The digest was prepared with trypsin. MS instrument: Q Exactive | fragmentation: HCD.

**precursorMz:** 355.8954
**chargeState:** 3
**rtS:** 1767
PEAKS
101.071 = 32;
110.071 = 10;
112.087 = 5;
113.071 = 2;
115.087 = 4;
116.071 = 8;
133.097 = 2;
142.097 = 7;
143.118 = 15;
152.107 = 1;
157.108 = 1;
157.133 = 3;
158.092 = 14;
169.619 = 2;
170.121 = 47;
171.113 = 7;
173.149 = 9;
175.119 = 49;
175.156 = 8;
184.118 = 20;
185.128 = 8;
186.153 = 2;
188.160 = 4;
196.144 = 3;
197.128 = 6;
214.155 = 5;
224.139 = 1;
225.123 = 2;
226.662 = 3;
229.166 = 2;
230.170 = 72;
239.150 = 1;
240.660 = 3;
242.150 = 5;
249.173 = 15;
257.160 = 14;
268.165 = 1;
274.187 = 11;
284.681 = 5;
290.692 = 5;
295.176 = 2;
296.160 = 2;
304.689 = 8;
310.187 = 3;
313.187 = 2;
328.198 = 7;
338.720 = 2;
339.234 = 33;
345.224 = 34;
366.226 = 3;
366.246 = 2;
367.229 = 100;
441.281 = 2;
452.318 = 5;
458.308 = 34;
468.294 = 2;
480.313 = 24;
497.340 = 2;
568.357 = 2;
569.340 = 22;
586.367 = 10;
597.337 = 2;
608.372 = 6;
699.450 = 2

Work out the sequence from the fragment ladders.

Given a precursor m/z of 355.8954 and a charge of 3+, the neutral mass equals 1064.664 Da.

y series, read from the C-terminus, starting from water plus a proton (19.018):
y1 175.119: +156.101 = R
y2 274.187: +99.068 = V
y3 345.224: +71.037 = A
y4 458.308: +113.084 = L/I
y5 586.367: +128.059 = Q
y6 699.450: +113.083 = L/I
Gap between the last y ion and the whole peptide (MH+): 366.22 = H with the terminal +229.16

For the b series, read from the N-terminus and start from a proton (1.007):
b1 367.229: +366.222 = H with the terminal +229.16
b2 480.313: +113.084 = L/I
b3 608.372: +128.059 = Q

The peptide matched here is (+229.16)-HLQLAVR; its mass is calculated as 1064.666 Da. These steps cannot tell L from I.

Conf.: 99%
Explained peaks: 101.071: immonium Q, 110.071: immonium H, 112.087: immonium R-NH3, 143.118: int(AV-CO), 157.108: y1-H2O, 157.133: int(LA-CO), 158.092: y1-NH3, 171.113: int(AV), 175.119: y1, 184.118: b1^2+, 185.128: int(LA), 214.155: int(LQ-CO), 230.170: tag ion, 240.660: b2^2+, 242.150: int(LQ), 257.160: y2-NH3, 274.187: y2, 304.689: b3^2+, 313.187: int(QLA), 328.198: y3-NH3, 339.234: a1, 345.224: y3, 367.229: b1, 441.281: y4-NH3, 452.318: a2, 458.308: y4, 480.313: b2, 569.340: y5-NH3, 586.367: y5, 608.372: b3, 699.450: y6